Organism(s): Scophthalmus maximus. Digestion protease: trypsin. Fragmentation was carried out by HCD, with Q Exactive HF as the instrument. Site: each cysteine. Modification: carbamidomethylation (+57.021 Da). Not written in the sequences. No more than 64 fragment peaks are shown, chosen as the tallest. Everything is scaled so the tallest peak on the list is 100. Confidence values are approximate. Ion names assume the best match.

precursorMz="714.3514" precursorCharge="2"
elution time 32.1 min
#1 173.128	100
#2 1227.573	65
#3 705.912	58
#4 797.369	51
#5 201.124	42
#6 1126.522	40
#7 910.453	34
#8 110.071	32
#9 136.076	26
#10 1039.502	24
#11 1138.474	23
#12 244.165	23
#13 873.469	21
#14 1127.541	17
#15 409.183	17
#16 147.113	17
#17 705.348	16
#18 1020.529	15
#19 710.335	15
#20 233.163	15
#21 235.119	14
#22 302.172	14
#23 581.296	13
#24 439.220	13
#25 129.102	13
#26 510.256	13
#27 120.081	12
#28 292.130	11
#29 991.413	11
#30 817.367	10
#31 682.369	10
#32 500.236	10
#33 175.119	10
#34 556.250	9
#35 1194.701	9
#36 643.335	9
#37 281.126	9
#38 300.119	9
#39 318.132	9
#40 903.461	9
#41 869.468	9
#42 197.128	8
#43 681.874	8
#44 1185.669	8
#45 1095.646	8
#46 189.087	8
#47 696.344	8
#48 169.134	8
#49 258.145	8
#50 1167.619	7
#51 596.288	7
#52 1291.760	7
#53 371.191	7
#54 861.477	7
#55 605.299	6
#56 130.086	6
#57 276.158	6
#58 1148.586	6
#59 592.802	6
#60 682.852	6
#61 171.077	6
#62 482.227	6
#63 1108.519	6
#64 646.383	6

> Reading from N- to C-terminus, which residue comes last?
The residue is lysine (K).

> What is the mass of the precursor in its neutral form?
Multiplying (m/z − 1.00728) by 2 gives a neutral mass of 1426.688 Da.

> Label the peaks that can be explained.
[(129.102, "y1-H2O"), (130.086, "y1-NH3"), (136.076, "immonium Y"), (147.113, "y1"), (171.077, "int. TS-H2O"), (173.128, "a2"), (189.087, "int. TS"), (201.124, "b2"), (258.145, "y2-H2O"), (276.158, "y2"), (300.119, "int. TSE-H2O"), (302.172, "b3"), (318.132, "int. TSE"), (371.191, "b4-H2O"), (439.220, "y3"), (500.236, "b5-H2O"), (510.256, "y4"), (581.296, "y5"), (705.348, "prec-H2O++"), (710.335, "y6"), (797.369, "y7"), (910.453, "y8"), (1039.502, "y9"), (1108.519, "y10-H2O"), (1126.522, "y10"), (1227.573, "y11")]

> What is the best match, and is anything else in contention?
SITSELSEAAYEK
Reliability: 99%

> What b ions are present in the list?
b2 and b3.

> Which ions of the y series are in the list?
y1, y2, y3, y4, y5, y6, y7, y8, y9, y10 and y11.